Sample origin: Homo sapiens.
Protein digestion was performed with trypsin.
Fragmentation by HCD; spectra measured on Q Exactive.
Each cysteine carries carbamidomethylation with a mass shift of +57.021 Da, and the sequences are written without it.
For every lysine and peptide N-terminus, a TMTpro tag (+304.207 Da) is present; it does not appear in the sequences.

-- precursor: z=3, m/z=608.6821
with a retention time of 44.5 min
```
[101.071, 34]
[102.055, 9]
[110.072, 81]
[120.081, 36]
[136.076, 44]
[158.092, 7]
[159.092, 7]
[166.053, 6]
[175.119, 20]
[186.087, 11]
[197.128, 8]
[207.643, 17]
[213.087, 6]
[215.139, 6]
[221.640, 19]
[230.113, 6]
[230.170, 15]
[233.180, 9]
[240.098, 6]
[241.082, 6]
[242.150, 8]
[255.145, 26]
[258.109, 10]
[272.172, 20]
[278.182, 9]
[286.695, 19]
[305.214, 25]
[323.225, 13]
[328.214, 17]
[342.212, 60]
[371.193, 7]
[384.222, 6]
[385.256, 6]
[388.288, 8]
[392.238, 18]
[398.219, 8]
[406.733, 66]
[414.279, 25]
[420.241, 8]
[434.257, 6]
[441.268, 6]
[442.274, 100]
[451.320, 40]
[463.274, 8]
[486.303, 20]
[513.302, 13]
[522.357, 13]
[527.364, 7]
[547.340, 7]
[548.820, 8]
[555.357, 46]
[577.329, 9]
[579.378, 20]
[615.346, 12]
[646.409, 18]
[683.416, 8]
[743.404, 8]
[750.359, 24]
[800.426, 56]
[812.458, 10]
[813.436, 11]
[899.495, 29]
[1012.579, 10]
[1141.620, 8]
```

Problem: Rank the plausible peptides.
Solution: HLQELVGQETLPR (99%)

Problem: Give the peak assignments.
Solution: {"101.071": "imm. Q", "102.055": "imm. E", "110.072": "imm. H", "158.092": "y1-17", "175.119": "y1", "186.087": "int GQ", "197.128": "int TL-18", "215.139": "int TL", "221.640": "b1(2+)", "230.113": "int QE-28", "240.098": "int QE-18", "242.150": "int LQ", "255.145": "y2-17", "258.109": "int QE", "272.172": "y2", "278.182": "b2(2+)", "305.214": "tag ion", "342.212": "b3(2+)", "371.193": "int LQE", "385.256": "y3", "398.219": "b4-17(2+)", "406.733": "b4(2+)", "414.279": "a1", "442.274": "b1", "463.274": "b5(2+)", "486.303": "y4", "527.364": "a2", "555.357": "b2", "615.346": "y5", "683.416": "b3", "743.404": "y6", "800.426": "y7", "812.458": "b4", "899.495": "y8", "1012.579": "y9", "1141.620": "y10"}

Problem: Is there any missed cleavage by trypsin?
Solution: There are none.

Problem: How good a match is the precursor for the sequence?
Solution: Referenced to the computed m/z of 608.6815, the error is +1.0 ppm.

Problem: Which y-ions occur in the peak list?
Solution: y1, y2, y3, y4, y5, y6, y7, y8, y9 and y10.